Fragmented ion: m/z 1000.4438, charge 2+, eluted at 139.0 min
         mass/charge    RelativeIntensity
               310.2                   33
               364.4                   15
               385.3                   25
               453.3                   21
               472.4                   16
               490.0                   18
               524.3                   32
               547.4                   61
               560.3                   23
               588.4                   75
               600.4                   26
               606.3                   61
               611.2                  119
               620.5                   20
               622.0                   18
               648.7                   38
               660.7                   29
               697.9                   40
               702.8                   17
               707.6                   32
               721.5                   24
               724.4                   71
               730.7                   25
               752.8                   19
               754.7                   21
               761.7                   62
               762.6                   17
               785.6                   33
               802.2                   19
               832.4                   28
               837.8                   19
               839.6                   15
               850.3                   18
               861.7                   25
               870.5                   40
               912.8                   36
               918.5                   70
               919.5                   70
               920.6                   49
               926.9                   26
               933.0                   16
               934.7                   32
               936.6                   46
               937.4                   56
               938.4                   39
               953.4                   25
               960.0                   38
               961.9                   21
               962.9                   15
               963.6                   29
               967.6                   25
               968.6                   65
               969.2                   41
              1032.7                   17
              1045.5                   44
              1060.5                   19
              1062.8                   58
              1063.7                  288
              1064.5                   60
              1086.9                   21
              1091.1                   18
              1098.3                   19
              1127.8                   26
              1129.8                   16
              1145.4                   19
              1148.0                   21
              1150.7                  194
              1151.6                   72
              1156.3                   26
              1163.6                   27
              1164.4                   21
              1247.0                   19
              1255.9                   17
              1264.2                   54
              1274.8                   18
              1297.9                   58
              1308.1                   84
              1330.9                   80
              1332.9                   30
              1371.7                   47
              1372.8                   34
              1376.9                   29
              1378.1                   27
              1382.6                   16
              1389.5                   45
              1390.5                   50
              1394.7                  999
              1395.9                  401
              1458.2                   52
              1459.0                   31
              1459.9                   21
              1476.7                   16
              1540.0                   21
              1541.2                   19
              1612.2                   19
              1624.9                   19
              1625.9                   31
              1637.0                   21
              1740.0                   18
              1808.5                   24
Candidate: MEDTEPFSPELLSAM[Oxidation]MR
Est. probability: 50%
Other candidates: MEDTEPFSPELLSAMM[Oxidation]R (confidence 50%)
The peaks do not settle the modification site.
Organism: Bos taurus
Labelled peaks for the first candidate: 1394.7 y12; 1395.9 y12 iso1; 1063.7 y9; 1150.7 y10; 611.2 y5; 588.4 b5-H2O; 1151.6 y10 iso1; 724.4 y6; 606.3 b5; 1064.5 y9 iso1; 937.4 b8; 1371.7 b12-H2O; 870.5 y15++; 938.4 b8 iso1; 1372.8 b12-H2O iso1; 524.3 y4; 832.4 b7-H2O; 1163.6 b10; 1164.4 b10 iso1; 453.3 y3; 1476.7 b13

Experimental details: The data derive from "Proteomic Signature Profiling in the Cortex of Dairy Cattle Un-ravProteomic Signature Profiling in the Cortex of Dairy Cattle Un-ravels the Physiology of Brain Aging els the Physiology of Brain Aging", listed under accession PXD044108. The sample under study is from Bos taurus. Conditions of this sample: material: brain cortex; health: healthy; treatment: adult (7-12 years). The proteins were cleaved with trypsin. Setup: LTQ Orbitrap, CID. MS2 resolution: low (0.5 m/z tolerance).